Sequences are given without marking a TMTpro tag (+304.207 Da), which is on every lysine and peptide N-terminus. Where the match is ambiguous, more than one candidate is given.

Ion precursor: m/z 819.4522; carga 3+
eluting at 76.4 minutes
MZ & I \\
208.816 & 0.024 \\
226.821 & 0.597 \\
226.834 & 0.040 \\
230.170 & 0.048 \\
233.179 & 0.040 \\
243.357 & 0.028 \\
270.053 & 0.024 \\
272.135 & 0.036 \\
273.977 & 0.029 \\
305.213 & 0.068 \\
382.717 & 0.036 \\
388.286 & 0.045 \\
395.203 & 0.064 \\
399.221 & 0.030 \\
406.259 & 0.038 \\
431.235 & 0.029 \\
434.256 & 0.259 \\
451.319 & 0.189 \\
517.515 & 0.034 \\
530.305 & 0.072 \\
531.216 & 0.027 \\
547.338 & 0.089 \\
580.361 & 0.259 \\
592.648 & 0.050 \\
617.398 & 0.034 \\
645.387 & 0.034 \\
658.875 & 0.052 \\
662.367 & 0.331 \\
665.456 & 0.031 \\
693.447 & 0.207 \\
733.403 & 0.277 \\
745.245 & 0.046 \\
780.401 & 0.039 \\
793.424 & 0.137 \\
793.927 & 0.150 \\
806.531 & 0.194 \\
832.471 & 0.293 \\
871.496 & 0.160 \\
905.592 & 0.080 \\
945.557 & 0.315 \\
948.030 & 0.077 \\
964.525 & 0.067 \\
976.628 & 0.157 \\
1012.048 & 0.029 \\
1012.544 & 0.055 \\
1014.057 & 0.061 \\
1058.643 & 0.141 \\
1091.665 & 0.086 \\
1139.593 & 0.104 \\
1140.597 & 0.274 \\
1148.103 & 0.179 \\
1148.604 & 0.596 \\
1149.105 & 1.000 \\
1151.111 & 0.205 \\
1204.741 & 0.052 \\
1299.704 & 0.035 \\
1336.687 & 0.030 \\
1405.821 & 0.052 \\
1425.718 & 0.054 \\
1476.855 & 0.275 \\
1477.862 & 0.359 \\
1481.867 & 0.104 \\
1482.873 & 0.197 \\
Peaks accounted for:
662.367,b3
733.403,b4
1140.597,y12
434.256,b1
871.496,y9
793.927,b12 2+ iso1
793.424,b12 2+
530.305,y6
305.213,whole tag
1012.544,y20 2+ iso1
658.875,b9 2+
406.259,a1
272.135,y3-NH3
431.235,y5
1012.048,y20 2+
Candidates:
1. EEVAINSLRPGDVIEVAAGGR - 90%
Modifications: only the fixed ones | Molecular formula: C99[13C]7H179N29[15N]2O35 | Precursor mass error: -0.3 ppm | Intensity explained: 23% | Backbone bonds with an ion: 7 of 20 | Observed mass: 2455.335 Da
Probably mixed in: EIDAVLIEK (2+, m/z 819.50): y1 451.319, b2 547.338, y2 580.361, y3 693.447, y4 806.531, b5 832.471, y5 905.592, b6 945.557, y6 976.628, b7 1058.643, y7 1091.665, y8 1204.741

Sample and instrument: Proteolysis: trypsin. The instrument was Orbitrap Fusion Lumos.